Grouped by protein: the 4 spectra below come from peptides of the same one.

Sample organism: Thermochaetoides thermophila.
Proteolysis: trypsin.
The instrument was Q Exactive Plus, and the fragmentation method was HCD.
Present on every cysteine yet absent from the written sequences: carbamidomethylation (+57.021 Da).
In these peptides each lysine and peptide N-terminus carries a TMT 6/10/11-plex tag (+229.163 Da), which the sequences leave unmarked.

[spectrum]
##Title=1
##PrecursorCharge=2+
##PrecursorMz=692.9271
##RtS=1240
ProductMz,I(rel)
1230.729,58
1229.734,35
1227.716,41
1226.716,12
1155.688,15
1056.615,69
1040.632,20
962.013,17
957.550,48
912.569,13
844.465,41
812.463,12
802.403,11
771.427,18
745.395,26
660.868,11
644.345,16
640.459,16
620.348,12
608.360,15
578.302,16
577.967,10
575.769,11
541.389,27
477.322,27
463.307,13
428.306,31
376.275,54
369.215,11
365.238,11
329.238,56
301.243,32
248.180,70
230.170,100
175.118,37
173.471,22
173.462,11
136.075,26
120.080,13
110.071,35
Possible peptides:
1) VVIVTGGGAGIGR, 0.99
Labelled peaks: y1 at 175.118, tag ion at 230.170, a1 at 301.243, b1 at 329.238, b2 at 428.306, b3 at 541.389, b4 at 640.459, y8 at 644.345, y9 at 745.395, y10 at 844.465, b8 at 912.569, y11 at 957.550, b10 at 1040.632, y12 at 1056.615

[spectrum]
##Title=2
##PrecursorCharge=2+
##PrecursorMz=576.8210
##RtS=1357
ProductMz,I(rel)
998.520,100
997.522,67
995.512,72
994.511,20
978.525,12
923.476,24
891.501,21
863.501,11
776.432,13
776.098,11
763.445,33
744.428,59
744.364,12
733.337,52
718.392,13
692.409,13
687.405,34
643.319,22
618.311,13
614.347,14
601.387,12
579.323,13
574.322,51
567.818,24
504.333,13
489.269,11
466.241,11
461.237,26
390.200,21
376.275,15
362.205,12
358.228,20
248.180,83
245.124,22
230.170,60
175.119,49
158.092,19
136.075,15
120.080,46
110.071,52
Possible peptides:
1) CAILGFSR, 0.99
Labelled peaks: imm F at 120.080, y1-17 at 158.092, y1 at 175.119, tag ion at 230.170, y2-17 at 245.124, a1 at 362.205, b1 at 390.200, b2 at 461.237, y4 at 466.241, prec-18^2+ at 567.818, b3 at 574.322, y5 at 579.323, b4 at 687.405, y6 at 692.409, b5 at 744.428, y7 at 763.445, a6 at 863.501, b6 at 891.501, b7 at 978.525

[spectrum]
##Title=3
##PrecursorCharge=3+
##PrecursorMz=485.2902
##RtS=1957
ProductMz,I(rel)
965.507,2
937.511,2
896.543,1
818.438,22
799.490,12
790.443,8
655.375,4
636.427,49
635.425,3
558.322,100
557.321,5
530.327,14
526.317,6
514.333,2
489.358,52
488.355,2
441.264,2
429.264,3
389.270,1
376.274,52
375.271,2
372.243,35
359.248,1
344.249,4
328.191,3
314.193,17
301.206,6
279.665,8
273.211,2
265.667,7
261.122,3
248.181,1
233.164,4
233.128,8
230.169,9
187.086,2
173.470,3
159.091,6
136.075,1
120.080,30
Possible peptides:
1) AAWPYFLK, 0.99
Labelled peaks: imm F at 120.080, imm Y at 136.075, imm W at 159.091, tag ion at 230.169, PY-28 internal at 233.128, PY internal at 261.122, a1 at 273.211, b1 at 301.206, a2 at 344.249, y1-17 at 359.248, b2 at 372.243, y1 at 376.274, y2 at 489.358, a3 at 530.327, b3 at 558.322, y3 at 636.427, b4 at 655.375, a5 at 790.443, y4 at 799.490, b5 at 818.438, y5 at 896.543, a6 at 937.511, b6 at 965.507

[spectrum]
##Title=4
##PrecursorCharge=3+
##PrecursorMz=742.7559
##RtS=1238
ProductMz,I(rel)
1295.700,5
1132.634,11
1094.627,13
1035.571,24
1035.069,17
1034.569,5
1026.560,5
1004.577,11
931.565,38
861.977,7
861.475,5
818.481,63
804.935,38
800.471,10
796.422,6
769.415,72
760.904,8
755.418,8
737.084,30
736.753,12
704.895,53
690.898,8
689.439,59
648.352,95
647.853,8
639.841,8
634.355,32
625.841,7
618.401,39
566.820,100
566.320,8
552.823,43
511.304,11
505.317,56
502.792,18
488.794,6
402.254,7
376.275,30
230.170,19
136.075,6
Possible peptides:
1) KSESNQYLEAIEK, 0.99
Labelled peaks: imm Y at 136.075, tag ion at 230.170, y1 at 376.275, b3^2+ at 402.254, b5^2+ at 502.792, y2 at 505.317, b6^2+ at 566.820, y3 at 618.401, b7-17^2+ at 639.841, b7^2+ at 648.352, y4 at 689.439, b8^2+ at 704.895, prec-18^3+ at 736.753, prec-17^3+ at 737.084, b9-17^2+ at 760.904, b9^2+ at 769.415, b10-17^2+ at 796.422, y5-18 at 800.471, b10^2+ at 804.935, y5 at 818.481, b11^2+ at 861.475, b11^2+ iso1 at 861.977, y6 at 931.565, b5 at 1004.577, y7 at 1094.627, b6 at 1132.634, b7 at 1295.700

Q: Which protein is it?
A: Peroxisomal hydratase-dehydrogenase-epimerase (CTHT_0039010, G0S3V4, Chaetomium thermophilum).

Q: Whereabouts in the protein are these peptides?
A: VVIVTGGGAGIGR (315-327), AAWPYFLK (426-433), CAILGFSR (462-469), KSESNQYLEAIEK (602-614).

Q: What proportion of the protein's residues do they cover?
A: 42 out of 892 residues (5%).